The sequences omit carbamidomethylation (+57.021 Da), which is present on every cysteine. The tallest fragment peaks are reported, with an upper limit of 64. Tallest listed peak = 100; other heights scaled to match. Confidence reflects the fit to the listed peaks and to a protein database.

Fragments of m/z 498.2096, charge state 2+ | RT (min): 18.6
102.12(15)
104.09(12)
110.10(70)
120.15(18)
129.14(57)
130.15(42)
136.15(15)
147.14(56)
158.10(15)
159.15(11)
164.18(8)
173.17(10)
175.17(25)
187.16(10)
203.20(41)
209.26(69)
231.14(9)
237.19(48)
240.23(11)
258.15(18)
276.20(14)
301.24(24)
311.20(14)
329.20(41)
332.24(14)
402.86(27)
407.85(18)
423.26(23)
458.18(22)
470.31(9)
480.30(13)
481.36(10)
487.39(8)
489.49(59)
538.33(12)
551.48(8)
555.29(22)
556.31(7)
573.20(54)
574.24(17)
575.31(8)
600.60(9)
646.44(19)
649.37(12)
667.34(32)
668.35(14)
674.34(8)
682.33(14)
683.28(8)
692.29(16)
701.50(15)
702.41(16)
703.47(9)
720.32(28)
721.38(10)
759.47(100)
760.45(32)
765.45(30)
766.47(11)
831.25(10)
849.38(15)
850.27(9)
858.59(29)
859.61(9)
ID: (fo)-YHEDFEK (high)
Molecular formula: C45H58N10O16 | Monoisotopic mass: 994.4032 Da | Precursor error: +1.4 ppm | Intensity explained: 48% | Backbone bonds with an ion: 6 of 6 | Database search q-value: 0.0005 | Observed mass: 994.405 Da
Peak annotations:
m/z 110.10: imm(H)
m/z 120.15: imm(F)
m/z 129.14: y1-H2O
m/z 136.15: imm(Y)
m/z 147.14: y1
m/z 164.18: a1
m/z 258.15: y2-H2O
m/z 276.20: y2
m/z 301.24: a2
m/z 311.20: b2-H2O
m/z 329.20: b2
m/z 402.86: y6++
m/z 423.26: y3
m/z 458.18: b3
m/z 489.49: prec-H2O++
m/z 538.33: y4
m/z 555.29: b4-H2O
m/z 556.31: b4-H2O 13C
m/z 573.20: b4
m/z 574.24: b4 13C
m/z 667.34: y5
m/z 668.35: y5 13C
m/z 720.32: b5
m/z 721.38: b5 13C
m/z 831.25: b6-H2O
m/z 849.38: b6
m/z 850.27: b6 13C

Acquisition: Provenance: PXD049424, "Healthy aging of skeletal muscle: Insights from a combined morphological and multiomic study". The sample originates from Homo sapiens. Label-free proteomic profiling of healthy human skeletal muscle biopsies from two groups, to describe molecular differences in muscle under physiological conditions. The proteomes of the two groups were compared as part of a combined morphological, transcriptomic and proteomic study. The enzyme used for digestion was trypsin. The spectra come from Orbitrap Fusion Lumos, and fragmentation was by HCD. Fragments were measured at unit resolution, so match them within 0.5 m/z.